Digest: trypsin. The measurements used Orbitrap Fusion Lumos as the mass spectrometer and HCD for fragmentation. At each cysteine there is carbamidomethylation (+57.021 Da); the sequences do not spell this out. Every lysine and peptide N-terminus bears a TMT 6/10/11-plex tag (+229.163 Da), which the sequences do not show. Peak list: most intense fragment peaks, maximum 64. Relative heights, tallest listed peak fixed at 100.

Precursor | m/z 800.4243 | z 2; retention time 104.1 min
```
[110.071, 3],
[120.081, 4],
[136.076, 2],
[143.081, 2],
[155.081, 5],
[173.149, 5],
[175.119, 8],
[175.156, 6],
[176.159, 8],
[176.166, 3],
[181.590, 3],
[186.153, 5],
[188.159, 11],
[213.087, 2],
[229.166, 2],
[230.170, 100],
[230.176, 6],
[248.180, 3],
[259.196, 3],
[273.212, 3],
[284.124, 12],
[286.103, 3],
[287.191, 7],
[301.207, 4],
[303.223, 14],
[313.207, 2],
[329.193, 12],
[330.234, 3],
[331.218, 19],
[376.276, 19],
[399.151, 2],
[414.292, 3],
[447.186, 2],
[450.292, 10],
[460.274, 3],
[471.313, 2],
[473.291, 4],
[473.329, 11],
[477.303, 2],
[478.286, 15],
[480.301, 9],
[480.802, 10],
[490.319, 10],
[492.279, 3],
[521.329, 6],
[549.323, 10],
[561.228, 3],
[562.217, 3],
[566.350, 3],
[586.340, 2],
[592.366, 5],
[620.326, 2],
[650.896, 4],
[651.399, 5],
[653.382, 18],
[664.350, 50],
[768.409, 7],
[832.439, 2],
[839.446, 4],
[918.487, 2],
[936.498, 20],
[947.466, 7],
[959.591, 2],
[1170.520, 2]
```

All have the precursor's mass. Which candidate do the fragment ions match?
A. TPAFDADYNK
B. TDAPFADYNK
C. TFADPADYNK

C

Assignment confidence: very high, 99%
Fragment assignments:
ion	m/z
imm F	120.081
imm Y	136.076
int. DP	213.087
whole tag	230.170
int. ADP	284.124
a1	303.223
b1	331.218
y1	376.276
int. DPAD	399.151
int. PADY	447.186
a2	450.292
b2-H2O	460.274
y2-NH3	473.291
b2	478.286
y2	490.319
a3	521.329
b3	549.323
int. PADYN	561.228
y3	653.382
b4	664.350
y4	768.409
b6	832.439
y5	839.446
y6-H2O	918.487
y6	936.498
b7	947.466